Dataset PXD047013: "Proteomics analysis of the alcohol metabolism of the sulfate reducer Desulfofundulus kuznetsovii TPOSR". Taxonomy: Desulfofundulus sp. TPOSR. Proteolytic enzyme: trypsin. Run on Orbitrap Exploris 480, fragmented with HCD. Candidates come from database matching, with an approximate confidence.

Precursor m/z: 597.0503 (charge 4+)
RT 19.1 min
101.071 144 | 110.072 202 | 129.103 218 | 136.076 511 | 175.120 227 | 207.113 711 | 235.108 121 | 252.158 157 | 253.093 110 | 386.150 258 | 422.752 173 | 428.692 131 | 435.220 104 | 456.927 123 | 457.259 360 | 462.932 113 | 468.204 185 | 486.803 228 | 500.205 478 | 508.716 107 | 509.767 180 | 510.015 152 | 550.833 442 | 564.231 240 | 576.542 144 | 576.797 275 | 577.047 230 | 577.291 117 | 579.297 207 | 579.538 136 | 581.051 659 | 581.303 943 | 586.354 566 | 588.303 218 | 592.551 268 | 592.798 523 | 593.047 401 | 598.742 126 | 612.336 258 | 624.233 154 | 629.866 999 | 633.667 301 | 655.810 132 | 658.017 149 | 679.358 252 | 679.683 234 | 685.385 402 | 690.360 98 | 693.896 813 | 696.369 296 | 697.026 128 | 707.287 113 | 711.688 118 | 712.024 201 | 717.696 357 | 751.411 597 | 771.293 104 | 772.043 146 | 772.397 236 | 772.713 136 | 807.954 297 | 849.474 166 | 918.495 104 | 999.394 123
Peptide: AYDHHM[+15.9949]LDQSAQKIVETARR - 99%
Elemental formula: C100H161N33O33S
Calculated mass: 2384.1655 Da
Intensity explained: 71%
Protein: Small ribosomal subunit protein uS10 (rpsJ, A0A1M6G7F8)
Residues: 12-31
Observed mass: 2384.172 Da
Annotated peaks: 629.866 = y11++, 581.303 = p-CH4SO++++ isotope, 693.896 = y12++, 207.113 = a2+, 581.051 = p-CH4SO++++, 751.411 = y13++, 586.354 = y10++, 592.798 = p-NH3++++, 136.076 = imm. Y, 500.205 = b8++, 550.833 = y9++, 685.385 = y12-NH3++, 593.047 = p-NH3++++ isotope, 717.696 = y18+++, 633.667 = y16+++, 807.954 = y14++, 592.551 = p-H2O++++, 386.150 = b6++, 679.358 = y17+++, 564.231 = b9++, 486.803 = y8++, 175.120 = y1+, 110.072 = imm. H, 509.767 = y17++++, 422.752 = y7++, 252.158 = y4++, 510.015 = y17++++ isotope, 772.043 = y19+++, 101.071 = imm. Q, 598.742 = b10-H2O++, 999.394 = b8+, 235.108 = b2+, 462.932 = y12+++, 707.287 = b12++, 253.093 = internal-DH, 771.293 = b6+